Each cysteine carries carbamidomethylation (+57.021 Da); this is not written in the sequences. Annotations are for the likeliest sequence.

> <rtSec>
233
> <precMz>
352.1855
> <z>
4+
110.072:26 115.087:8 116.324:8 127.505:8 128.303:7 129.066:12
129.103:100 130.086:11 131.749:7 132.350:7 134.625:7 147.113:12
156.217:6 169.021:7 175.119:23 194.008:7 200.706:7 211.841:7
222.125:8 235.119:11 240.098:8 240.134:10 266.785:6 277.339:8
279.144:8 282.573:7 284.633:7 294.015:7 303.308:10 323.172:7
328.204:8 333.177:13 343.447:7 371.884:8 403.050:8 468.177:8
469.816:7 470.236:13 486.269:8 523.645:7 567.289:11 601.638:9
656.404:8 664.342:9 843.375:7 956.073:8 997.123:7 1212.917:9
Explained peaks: y1-H2O = 129.103 | Imm-H = 110.072 | y4 = 470.236 | y3 = 333.177 | y1 = 147.113 | y1-NH3 = 130.086 | y5 = 567.289 | b2-NH3 = 240.134 | y6 = 664.342 | b4 = 486.269 | int. QPP = 323.172
Match: QKTQQQPPHGEK
Estimated probability: 99%
Calculated mass: 1404.7110 Da | Precursor mass error: +1.4 ppm | Share of listed intensity explained: 42% | Cleavages seen: 6 of 11 | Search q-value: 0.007 | Taxon: Mus musculus

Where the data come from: Sample origin: Mus musculus. The sample: strain: C57BL/6J; material: isolated lung alveolar type 2 cells; genotype: Sftpc I73T knock-in with Emc3 deletion in AT2 cells (I73T/CreERT;Emc3 flox/flox). The protein sample was treated with trypsin for digestion. The instrument was Q Exactive HF, and the fragmentation method was HCD.